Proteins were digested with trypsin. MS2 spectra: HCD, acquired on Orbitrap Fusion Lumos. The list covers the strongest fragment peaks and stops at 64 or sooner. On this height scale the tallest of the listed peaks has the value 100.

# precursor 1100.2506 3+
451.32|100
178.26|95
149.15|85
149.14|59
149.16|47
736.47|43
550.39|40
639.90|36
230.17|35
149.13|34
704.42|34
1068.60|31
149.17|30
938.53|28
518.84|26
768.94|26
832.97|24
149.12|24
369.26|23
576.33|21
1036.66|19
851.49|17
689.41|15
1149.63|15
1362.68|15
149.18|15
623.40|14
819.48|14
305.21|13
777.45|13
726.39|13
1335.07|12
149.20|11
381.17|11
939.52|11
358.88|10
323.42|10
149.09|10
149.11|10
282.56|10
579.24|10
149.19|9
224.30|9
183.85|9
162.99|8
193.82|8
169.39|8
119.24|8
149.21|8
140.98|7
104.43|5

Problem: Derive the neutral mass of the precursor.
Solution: That works out to 3297.730 Da: (m/z − 1.00728) × 3.

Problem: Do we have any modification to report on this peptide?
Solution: Yes (a TMTpro tag on the N-terminus, a TMTpro tag on K1 and a TMTpro tag on K21).

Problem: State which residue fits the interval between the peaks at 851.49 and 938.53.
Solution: Observed difference: 87.04. Matching residue: serine (S). Residue mass: 87.03.

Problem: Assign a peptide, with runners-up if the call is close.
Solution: (+304.21)-K(+304.21)VAELEEEQSQGSSSYSDWVK(+304.21)
Reliability: almost certain
Alternatives: n/a

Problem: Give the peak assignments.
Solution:
305.21: cleaved tag
369.26: b1 2+
451.32: y1
518.84: b4 2+
550.39: y2
639.90: b6 2+
704.42: b7 2+
736.47: y3
768.94: b8 2+
832.97: b9 2+
851.49: y4
938.53: y5
1036.66: b4
1362.68: y9

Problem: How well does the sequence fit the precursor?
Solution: The error is +3.4 ppm, given a calculated m/z of 1100.2468.

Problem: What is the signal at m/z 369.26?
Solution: The identity of the m/z 369.26 peak is b1 2+: the first residue (K), charge 2+.

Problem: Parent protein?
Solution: Microtubule-associated protein 1A (Map1a, Q9QYR6), residues 105 to 125.